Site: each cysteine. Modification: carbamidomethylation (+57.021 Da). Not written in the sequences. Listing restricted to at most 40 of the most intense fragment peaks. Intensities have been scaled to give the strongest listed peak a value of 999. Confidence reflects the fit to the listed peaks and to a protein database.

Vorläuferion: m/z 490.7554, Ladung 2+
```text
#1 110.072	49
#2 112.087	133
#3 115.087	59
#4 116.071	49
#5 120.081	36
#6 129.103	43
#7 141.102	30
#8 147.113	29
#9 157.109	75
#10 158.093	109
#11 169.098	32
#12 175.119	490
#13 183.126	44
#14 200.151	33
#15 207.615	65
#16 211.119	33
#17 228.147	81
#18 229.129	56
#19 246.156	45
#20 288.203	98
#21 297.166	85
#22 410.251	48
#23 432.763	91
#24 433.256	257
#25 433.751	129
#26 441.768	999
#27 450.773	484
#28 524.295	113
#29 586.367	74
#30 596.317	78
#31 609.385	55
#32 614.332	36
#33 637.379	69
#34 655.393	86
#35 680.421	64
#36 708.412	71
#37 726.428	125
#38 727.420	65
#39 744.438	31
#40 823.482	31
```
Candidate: RAS[Phospho]LNLAR (99%)
Modified residues: phosphorylation on S3 | Protein: 1-phosphatidylinositol-4-phosphate 5-kinase (mss4, Q7S575) | Location: 292-299
Assigned peaks: y1 175.119, y2 246.156, y5 586.367, b2 228.147, y1-H2O 157.109, y1-NH3 158.093, y2-NH3 229.129, y6-H3PO4 655.393, y7-H3PO4 726.428, b2-NH3 211.119, b3-H3PO4 297.166, b4-H3PO4 410.251, b5-H3PO4 524.295, b6-H3PO4 637.379, b7-H3PO4 708.412, a2 200.151, prec-H3PO4++ 441.768, Imm-R-NH3 112.087

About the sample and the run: The biological material was derived from Neurospora crassa. Conditions of this sample: strain: FGSC 2489; genotype: wild type; medium: Vogel's salts, pre-grown on 2% sucrose; treatment: glucomannodextrins; dose: 2 mM; time: 2 minute; extract: IMAC phosphopeptide enrichment. Protein digestion was performed with trypsin. MS/MS acquired on Q Exactive.